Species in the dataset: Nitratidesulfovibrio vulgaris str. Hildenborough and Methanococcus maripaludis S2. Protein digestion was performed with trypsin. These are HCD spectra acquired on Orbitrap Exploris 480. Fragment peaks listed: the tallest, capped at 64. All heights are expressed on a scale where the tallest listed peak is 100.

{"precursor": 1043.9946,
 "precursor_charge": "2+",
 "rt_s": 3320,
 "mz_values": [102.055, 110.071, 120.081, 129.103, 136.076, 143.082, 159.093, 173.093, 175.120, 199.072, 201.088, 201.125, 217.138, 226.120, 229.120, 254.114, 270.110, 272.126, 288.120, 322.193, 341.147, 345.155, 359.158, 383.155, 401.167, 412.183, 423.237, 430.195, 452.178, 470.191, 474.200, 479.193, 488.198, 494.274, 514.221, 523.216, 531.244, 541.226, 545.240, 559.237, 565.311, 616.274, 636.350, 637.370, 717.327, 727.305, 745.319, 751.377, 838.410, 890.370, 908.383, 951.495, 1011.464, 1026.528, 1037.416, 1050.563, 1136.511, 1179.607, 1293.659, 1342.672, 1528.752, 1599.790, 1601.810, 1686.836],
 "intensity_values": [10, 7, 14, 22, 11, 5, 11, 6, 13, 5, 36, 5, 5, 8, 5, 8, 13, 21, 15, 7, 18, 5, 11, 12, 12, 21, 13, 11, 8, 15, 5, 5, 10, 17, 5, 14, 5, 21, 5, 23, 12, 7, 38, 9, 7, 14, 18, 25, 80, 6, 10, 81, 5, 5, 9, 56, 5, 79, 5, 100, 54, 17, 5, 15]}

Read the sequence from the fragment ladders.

For precursor m/z 1043.9946 and charge 2+: neutral mass 2085.975 Da.

Stepping through the y ions from the C-terminus, beginning from water plus a proton (19.018):
y1 175.120: +156.102 = R
y2 322.193: +147.073 = F
y3 423.237: +101.044 = T
y4 494.274: +71.037 = A
y5 565.311: +71.037 = A
y6 636.350: +71.039 = A
y7 751.377: +115.027 = D
y8 838.410: +87.033 = S
y9 951.495: +113.085 = L/I
y10 1050.563: +99.068 = V
y11 1179.607: +129.044 = E
y12 1342.672: +163.065 = Y
y13 1528.752: +186.080 = W
y14 1599.790: +71.038 = A
Remainder from the last y ion to MH+: 487.19 = unidentified residues

Reading from the N-terminal end, the b series starts at a proton (1.007):
b2 201.088: +200.081 = possibly A + E, or C + P
b3 272.126: +71.038 = A
b4 401.167: +129.041 = E
b5 488.198: +87.031 = S
b6 559.237: +71.039 = A
b7 745.319: +186.082 = W
b8 908.383: +163.064 = Y

Partial sequence: (200.081 Da)AESAWYEVLSDAAATFR. Each L may be isoleucine.

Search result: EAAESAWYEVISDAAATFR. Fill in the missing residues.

EA accounts for the 200.081 gap (calc. 200.080).
Whole peptide: calculated 2085.964 Da, measured 2085.975.

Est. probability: 0.99
Fragment annotation: y1 (175.120); y2 (322.193); y3 (423.237); y4 (494.274); y5 (565.311); y6 (636.350); y7 (751.377); y8 (838.410); y9 (951.495); y10 (1050.563); y11 (1179.607); y12 (1342.672); y13 (1528.752); y14 (1599.790); b2 (201.088); b3 (272.126); b4 (401.167); b5 (488.198); b6 (559.237); b7 (745.319); b8 (908.383); b3-H2O (254.114); b4-H2O (383.155); b5-H2O (470.191); b6-H2O (541.226); b7-H2O (727.305); b8-H2O (890.370); a1 (102.055); a2 (173.093); a6 (531.244); a7 (717.327); int. AA (143.082); int. IS (201.125); int. EV (229.120); int. AES-H2O (270.110); int. AES (288.120); int. SAW (345.155); int. AAES (359.158); int. ESAW (474.200); int. WYE (479.193); immonium F (120.081); immonium Y (136.076); immonium W (159.093)